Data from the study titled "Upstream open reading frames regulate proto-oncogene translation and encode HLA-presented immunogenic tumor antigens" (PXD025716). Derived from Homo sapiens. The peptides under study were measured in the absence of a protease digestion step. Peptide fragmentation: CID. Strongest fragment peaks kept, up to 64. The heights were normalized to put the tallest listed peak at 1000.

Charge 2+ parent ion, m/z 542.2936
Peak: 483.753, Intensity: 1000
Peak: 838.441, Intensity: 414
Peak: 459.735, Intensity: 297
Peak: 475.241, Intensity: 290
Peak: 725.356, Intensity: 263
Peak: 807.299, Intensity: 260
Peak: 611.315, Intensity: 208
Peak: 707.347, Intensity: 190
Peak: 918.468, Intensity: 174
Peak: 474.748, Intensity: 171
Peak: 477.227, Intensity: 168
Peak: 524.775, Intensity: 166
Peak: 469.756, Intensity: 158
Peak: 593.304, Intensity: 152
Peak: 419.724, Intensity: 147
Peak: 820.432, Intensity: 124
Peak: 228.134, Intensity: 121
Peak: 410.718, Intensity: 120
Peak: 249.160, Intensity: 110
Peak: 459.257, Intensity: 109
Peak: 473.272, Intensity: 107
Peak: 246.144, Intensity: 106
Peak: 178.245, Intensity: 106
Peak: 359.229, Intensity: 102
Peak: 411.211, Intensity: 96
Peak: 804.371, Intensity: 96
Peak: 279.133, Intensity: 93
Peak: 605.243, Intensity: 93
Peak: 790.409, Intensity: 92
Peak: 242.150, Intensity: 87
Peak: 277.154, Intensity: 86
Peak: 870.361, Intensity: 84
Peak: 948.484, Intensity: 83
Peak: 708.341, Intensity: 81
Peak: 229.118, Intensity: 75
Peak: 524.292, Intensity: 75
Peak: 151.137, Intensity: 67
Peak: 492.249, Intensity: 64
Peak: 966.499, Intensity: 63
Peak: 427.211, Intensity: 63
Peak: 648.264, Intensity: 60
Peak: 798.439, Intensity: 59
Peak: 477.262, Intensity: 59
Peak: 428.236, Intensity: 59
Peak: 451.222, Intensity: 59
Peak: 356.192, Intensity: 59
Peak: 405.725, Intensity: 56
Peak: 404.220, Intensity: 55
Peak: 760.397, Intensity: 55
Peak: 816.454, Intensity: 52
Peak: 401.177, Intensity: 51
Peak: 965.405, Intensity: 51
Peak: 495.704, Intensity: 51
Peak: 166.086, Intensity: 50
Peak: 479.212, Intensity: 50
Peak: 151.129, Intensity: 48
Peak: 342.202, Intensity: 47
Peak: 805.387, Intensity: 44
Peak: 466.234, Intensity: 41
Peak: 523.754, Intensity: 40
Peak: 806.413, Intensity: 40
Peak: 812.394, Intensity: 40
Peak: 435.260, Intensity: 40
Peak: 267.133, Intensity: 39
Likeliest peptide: ERDPINLQV 0.99
Modified residues: none; Molecular formula: C46H78N14O16; Calculated monoisotopic mass: 1082.5720 Da; Bond coverage: 6 of 8; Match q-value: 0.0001; Source protein: Cytohesin-4 (CYTH4, Q9UIA0); Measured neutral mass: 1082.573 Da
Peak identities: 228.134 y2-H2O, 229.118 y2-NH3, 242.150 int. LQ, 246.144 y2, 342.202 y3-NH3, 356.192 int. NLQ, 359.229 y3, 401.177 b3, 410.718 b7-H2O²⁺, 411.211 b7-NH3²⁺, 419.724 b7²⁺, 473.272 y4, 474.748 b8-H2O²⁺, 475.241 b8-NH3²⁺, 483.753 b8²⁺, 593.304 b5-H2O, 611.315 b5, 707.347 b6-H2O, 725.356 b6, 798.439 y7, 820.432 b7-H2O, 838.441 b7, 948.484 b8-H2O, 966.499 b8